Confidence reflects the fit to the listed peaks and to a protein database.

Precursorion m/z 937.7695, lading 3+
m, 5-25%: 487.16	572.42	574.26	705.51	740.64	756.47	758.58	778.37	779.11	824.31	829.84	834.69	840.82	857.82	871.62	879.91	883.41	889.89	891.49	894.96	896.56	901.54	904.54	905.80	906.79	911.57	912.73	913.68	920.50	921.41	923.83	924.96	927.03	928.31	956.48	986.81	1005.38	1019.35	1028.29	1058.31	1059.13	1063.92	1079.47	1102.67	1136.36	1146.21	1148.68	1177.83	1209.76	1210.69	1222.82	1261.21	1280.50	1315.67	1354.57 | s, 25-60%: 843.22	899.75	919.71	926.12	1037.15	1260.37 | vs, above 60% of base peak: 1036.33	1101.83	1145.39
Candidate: EYTESMC[+57.0215]LLENELEAQLGEFHLR - confident, 99%
PTMs: carbamidomethylation on C7 | Formula: C121H187N31O42S2 | Mass error: -0.9 ppm | Share of listed intensity explained: 48% | Bond coverage: 13 of 22 | Measured neutral mass: 2810.287 Da | Order not shown by the fragments: N11-A15, Q16-L17, G18-E19, F20-R23
Peak labels:
572.42,y4
758.58,y6
778.37,y13^2
843.22,y14^2
883.41,b7-18
894.96,y22^3
899.75,y15^2
906.79,b15^2
956.48,y16^2
1036.33,y17^2
1101.83,y18^2
1145.39,y19^2
1209.76,y20^2
1260.37,y21^2

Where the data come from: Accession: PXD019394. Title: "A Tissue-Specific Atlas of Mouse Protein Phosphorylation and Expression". The sample was sourced from Mus musculus. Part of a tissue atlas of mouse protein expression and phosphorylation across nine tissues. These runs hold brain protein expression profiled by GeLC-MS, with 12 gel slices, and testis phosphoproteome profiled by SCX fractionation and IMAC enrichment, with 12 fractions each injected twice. Sample conditions: run type: fraction series; material: brain; extract: whole proteome, in-gel tryptic digest; fraction: 4. Proteolysis: trypsin. These are CID spectra acquired on LTQ Orbitrap. Fragment tolerance: 0.5 m/z.